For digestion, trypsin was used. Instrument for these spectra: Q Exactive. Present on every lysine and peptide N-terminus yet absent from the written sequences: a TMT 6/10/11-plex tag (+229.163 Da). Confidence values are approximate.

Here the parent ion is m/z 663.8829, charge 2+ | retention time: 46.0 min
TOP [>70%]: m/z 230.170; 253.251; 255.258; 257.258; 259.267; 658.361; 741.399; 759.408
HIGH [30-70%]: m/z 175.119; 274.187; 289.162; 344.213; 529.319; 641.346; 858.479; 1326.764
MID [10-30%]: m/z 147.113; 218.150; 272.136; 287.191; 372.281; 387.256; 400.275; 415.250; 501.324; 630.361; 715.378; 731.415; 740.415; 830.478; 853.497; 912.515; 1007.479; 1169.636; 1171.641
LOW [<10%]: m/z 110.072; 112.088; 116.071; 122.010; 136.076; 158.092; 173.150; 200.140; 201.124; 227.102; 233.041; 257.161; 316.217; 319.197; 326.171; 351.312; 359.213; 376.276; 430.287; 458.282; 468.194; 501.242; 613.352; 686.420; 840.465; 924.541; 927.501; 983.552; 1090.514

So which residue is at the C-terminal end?
It is arginine (R).

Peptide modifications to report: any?
Negative.

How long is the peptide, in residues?
10 residues in total.

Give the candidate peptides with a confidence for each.
NAPEVLAEVR [0.99]

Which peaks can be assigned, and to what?
230.17 (whole tag), 175.12 (y1), 1326.76 (p), 641.35 (b4), 274.19 (y2), 344.21 (b1), 740.42 (b5), 415.25 (b2), 912.52 (y8), 853.50 (b6), 387.26 (a2), 686.42 (y6), 158.09 (y1-NH3), 924.54 (b7), 316.22 (a1), 112.09 (imm. R-NH3), 983.55 (y9), 613.35 (a4), 257.16 (y2-NH3)